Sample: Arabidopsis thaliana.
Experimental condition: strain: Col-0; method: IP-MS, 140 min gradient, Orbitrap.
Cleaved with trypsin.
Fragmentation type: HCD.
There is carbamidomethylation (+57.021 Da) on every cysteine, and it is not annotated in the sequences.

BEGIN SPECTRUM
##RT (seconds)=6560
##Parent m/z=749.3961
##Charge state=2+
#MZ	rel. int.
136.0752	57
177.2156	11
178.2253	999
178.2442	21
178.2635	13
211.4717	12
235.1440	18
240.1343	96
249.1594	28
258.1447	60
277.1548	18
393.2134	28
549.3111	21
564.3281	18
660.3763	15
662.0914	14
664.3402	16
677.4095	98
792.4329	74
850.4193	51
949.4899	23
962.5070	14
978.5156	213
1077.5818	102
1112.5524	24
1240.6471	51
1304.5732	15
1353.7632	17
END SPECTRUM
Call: GSLYVWDLFNRK
Probability: 0.99
Elemental formula: C71H104N18O18
Monoisotopic mass: 1496.7776 Da
Error: +0.0 ppm
Intensity explained: 37%
Bonds covered: 6 of 11
Precursor neutral mass: 1496.778 Da
Stretches of unproven order: G1-L3, F9-K12
Peak labels: 136.0752: imm Y; 240.1343: b3-H2O; 258.1447: b3; 564.3281: y4; 660.3763: y5-NH3; 677.4095: y5; 792.4329: y6; 978.5156: y7; 1077.5818: y8; 1240.6471: y9